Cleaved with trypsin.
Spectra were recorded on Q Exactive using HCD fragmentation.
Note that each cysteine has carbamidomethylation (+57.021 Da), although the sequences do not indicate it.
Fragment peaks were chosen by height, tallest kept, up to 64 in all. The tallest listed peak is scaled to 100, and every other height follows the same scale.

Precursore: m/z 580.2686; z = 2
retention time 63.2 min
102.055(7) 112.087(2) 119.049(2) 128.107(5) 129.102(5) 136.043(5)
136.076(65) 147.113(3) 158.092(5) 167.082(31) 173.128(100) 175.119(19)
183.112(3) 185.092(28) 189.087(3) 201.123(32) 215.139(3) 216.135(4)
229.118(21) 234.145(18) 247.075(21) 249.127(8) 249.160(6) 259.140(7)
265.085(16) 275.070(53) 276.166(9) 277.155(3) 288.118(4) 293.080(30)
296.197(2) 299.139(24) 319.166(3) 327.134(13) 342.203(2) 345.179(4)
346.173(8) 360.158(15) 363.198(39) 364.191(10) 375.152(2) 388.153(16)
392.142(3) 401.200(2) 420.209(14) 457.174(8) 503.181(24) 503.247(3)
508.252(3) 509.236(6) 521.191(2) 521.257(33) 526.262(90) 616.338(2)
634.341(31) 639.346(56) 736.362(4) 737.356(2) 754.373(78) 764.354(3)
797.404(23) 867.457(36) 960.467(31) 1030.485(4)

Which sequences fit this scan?
EM(+31.99)IDIYSTR
How sure: 90%

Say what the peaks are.
a1	102.055
Imm-R-NH3	112.087
Imm-Y	136.076
y1-NH3	158.092
y1	175.119
ST internal	189.087
ID-CO internal	201.123
ID internal	229.118
IY-CO internal	249.160
y2-NH3	259.140
a2	265.085
b2-H2O	275.070
y2	276.166
IY internal	277.155
b2	293.080
IDI internal	342.203
y3-NH3	346.173
y3	363.198
b3-H2O	388.153
b4-H2O	503.181
y4-H2O	508.252
y4-NH3	509.236
b4	521.191
y4	526.262
y5	639.346
y6-H2O	736.362
y6	754.373
y7	867.457
y8	1030.485

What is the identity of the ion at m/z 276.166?
m/z 276.166, ion y2, the last 2 residues (TR), charge 1+.

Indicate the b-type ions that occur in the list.
b2 and b4.

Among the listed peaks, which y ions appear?
y1, y2, y3, y4, y5, y6, y7 and y8.

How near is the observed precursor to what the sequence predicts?
Referenced to the computed m/z of 580.2686, the error is 0.0 ppm.